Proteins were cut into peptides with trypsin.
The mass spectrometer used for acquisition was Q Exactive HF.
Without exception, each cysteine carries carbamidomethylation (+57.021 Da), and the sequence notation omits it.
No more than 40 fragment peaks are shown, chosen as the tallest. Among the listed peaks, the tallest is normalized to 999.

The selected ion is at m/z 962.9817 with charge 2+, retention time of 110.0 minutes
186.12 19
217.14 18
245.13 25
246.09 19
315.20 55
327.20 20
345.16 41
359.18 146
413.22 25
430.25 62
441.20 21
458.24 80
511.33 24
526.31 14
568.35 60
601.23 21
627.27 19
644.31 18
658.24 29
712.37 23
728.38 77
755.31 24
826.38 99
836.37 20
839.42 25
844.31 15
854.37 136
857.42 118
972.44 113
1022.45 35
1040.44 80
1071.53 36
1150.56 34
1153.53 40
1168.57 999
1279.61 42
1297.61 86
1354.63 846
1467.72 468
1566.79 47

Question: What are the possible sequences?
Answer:
1. IMNVIGEPVDECGPVPAK [99%]

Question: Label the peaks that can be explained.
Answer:
- a(2), 217.14
- b(2), 245.13
- int. MN, 246.09
- y(3), 315.20
- int. NVI, 327.20
- int. MNV, 345.16
- b(3), 359.18
- a(4), 430.25
- b(4), 458.24
- y(5), 511.33
- y(6), 568.35
- int. PVDEC, 601.23
- y(7), 728.38
- y(8)-H2O, 839.42
- y(8), 857.42
- y(9), 972.44
- y(11)-H2O, 1150.56
- y(11), 1168.57
- y(12)-H2O, 1279.61
- y(12), 1297.61
- y(13), 1354.63
- y(14), 1467.72
- y(15), 1566.79

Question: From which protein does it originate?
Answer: ATP synthase subunit beta (BN1205_072870, A0A0F7UVN4, Toxoplasma gondii), residues 165 to 182.

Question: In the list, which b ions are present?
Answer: b2, b3 and b4.

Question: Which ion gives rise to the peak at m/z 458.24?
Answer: The peak at m/z 458.24 is assigned to b(4), which represents the first 4 residues (IMNV), charge 1+.